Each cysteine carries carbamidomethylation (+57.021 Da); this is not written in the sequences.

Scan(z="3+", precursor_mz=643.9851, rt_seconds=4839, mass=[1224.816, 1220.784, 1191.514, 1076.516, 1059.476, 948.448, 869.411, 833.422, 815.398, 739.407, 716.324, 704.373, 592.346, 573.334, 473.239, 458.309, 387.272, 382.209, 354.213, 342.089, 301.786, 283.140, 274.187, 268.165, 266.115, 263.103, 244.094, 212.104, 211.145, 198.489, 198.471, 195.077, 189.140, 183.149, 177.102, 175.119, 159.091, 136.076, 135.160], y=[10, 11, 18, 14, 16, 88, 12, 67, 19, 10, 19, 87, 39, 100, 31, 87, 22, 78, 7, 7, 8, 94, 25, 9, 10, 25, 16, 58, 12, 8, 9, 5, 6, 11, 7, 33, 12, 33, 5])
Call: NPAVPLFDQDEMDAIVR, probability 99%
Calculated monoisotopic mass: 1928.9302 Da; Share of listed intensity explained: 87%; Cleavages seen: 14 of 16; Protein match: Amidohydrolase-related domain-containing protein (SMACR_05765, A0A8S8ZPP5); Location: 258-274; Protein's organism: Sordaria macrospora; Measured neutral mass: 1928.933 Da; Stretches of unproven order: N1-P2, P5-L6
Marked peaks:
175.12  y1 +R
274.19  y2 +V
387.27  y3 +I
458.31  y4 +A
573.33  y5 +D
704.37  y6 +M
833.42  y7 +E
948.45  y8 +D
1076.52  y9 +Q
212.10  b2 +NP
283.14  b3 +A
382.21  b4 +V
592.35  b6 +PL
739.41  b7 +F
815.40  y7-H2O
1059.48  y9-NH3
195.08  b2-NH3
266.12  b3-NH3
354.21  a4
183.15  internal PL-CO
211.15  internal PL
244.09  internal DQ
263.10  internal FD
268.17  internal PAV
473.24  internal PLFD
716.32  internal PLFDQD

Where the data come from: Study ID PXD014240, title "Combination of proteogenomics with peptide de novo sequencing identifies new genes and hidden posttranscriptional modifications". The sample analysed here came from Sordaria macrospora. Sample conditions: strain: R19027 (wild type); genotype: wild type; genome: PRJNA391581; material: mycelium; time: 7 days; medium: BMM liquid medium; method: trypsin digestion, pH 8. Protease: trypsin.